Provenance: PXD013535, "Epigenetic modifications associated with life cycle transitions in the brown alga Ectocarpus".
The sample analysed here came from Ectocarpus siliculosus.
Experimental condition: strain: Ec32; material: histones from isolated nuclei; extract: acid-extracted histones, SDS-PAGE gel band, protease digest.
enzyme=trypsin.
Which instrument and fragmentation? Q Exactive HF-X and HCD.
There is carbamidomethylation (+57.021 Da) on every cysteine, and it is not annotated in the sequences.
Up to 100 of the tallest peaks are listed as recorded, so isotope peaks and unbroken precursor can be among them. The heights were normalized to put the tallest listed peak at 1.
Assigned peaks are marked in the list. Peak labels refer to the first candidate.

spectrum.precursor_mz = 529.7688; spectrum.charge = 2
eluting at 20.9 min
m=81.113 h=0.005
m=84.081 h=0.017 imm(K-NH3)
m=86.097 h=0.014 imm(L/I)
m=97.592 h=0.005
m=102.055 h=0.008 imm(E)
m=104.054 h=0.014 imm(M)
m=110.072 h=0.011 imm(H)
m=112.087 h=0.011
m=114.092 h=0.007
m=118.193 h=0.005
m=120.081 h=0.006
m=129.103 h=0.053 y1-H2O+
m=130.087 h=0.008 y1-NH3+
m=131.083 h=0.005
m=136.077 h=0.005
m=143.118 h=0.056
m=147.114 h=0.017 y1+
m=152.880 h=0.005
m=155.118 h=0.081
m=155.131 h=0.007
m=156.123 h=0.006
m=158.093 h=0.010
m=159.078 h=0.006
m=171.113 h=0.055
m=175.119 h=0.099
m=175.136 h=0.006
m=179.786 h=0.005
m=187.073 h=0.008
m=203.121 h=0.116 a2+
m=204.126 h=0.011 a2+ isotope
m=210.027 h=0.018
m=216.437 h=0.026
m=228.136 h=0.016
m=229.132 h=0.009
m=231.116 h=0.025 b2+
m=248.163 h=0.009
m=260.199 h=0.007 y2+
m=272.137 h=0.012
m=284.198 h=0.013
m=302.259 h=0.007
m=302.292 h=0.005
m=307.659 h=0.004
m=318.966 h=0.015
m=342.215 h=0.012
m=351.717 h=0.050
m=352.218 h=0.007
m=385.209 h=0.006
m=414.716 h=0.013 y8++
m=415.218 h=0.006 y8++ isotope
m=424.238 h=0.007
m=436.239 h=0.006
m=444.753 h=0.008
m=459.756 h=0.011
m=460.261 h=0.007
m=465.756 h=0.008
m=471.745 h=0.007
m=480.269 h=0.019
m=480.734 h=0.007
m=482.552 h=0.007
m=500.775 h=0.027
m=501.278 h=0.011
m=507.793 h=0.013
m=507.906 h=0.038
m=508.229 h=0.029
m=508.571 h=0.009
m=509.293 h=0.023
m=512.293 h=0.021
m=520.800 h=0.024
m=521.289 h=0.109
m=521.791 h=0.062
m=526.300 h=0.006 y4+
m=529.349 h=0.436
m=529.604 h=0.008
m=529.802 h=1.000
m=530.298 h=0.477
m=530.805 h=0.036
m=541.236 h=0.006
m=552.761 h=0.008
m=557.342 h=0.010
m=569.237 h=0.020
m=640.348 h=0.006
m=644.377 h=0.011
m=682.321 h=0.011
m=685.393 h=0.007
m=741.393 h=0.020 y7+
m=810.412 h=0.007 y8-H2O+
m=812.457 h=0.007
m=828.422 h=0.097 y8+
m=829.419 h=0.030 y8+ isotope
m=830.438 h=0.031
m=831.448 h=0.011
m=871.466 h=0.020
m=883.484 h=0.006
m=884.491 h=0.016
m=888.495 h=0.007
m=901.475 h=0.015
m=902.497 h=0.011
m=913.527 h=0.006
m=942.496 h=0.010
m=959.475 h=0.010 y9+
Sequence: VMSGGTHELK
Match probability: 99%
Modified residues: none; Error: +0.4 ppm; Intensity explained: 13%; Protein match: RNA-binding protein, putative (Esi_0208_0011, D7FQT7); Order not shown by the fragments: G4-T6, H7-E8